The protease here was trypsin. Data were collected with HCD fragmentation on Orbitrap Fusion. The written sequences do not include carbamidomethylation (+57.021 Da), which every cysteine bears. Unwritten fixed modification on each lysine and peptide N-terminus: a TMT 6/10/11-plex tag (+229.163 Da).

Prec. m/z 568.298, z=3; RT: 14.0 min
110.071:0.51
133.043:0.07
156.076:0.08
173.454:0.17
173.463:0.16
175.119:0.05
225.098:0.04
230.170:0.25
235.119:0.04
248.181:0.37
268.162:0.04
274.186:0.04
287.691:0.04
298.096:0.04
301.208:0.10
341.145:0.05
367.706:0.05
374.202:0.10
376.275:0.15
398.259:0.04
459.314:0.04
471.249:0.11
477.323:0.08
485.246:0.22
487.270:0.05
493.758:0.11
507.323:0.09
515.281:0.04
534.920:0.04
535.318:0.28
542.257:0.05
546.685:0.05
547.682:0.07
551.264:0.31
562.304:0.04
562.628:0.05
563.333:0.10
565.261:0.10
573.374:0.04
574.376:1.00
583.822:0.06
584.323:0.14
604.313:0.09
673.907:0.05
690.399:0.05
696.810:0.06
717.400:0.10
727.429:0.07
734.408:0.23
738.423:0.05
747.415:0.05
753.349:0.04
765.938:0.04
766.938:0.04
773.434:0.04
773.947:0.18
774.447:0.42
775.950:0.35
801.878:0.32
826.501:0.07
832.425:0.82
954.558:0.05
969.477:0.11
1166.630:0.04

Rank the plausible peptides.
GETSLDHCPTK [very high, 99%]

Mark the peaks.
110.071: imm H
133.043: imm C(cam)
230.170: cleaved tag
287.691: y3(2+)
298.096: internal-HC
367.706: y4(2+)
376.275: y1
459.314: y2-H2O
477.323: y2
485.246: b7(2+)
562.628: precursor-NH3(3+)
565.261: b8(2+)
574.376: y3
604.313: b4
717.400: b5
734.408: y4
832.425: b6
969.477: b7

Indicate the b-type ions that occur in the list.
b4, b5, b6, b7 and b8.

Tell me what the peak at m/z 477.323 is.
The peak at m/z 477.323 is assigned to y2, which represents the last 2 residues (TK), charge 1+.

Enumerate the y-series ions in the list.
y1, y2, y3 and y4.

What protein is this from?
Dynein axonemal intermediate chain 3 (DNAI3, Q8IWG1), residues 572 to 582.